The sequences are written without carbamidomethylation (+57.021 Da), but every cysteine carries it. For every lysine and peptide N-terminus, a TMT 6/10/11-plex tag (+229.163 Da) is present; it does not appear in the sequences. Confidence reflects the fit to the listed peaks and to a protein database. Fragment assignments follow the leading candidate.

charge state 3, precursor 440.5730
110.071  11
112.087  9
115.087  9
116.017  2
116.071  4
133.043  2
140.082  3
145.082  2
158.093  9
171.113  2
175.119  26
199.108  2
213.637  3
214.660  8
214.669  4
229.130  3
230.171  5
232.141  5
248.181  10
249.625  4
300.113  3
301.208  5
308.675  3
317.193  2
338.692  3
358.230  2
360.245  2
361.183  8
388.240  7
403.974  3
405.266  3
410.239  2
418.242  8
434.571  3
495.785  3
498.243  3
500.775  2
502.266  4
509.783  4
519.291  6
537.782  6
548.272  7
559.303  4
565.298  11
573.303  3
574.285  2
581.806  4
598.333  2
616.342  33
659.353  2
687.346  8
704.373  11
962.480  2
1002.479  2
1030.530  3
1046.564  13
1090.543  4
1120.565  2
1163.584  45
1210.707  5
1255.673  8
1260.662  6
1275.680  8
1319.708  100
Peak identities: y1 at 175.119 | y3 at 317.193 | y4 at 418.242 | y5 at 519.291 | y6 at 616.342 | y6++ at 308.675 | b1 at 301.208 | b2 at 388.240 | b3 at 548.272 | b4 at 704.373 | b7++ at 502.266 | b8++ at 537.782 | b9++ at 573.303 | y1-NH3 at 158.093 | y2-NH3 at 229.130 | y6-H2O at 598.333 | y9-NH3 at 1002.479 | b4-NH3 at 687.346 | a2 at 360.245 | parent-H2O+++ at 434.571 | parent at 1319.708 | imm(R-NH3) at 112.087 | imm(C(cam)) at 133.043 | cleaved tag at 230.171
First choice: ASCRPTTAAR - near certain
Formula: C50[13C]4H95N18[15N]O17S
Calculated monoisotopic mass: 1318.6979 Da
Protein's organism: Homo sapiens
Observed mass: 1318.697 Da

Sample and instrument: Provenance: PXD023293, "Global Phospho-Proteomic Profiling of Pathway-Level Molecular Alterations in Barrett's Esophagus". This sample is of Homo sapiens origin. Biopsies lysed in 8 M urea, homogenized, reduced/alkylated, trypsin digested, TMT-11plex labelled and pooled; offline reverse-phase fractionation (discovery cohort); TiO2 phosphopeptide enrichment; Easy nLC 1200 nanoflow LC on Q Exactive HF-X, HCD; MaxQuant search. The sample: material: esophageal biopsy; multiplexed: Barrett's esophagus, paired adjacent normal and non-Barrett's control biopsies. Enzymatic digestion was performed using trypsin. MS instrument: Q Exactive HF-X. Peaks come from MaxQuant's processed lists, in which most multiply charged fragments are given as 1+.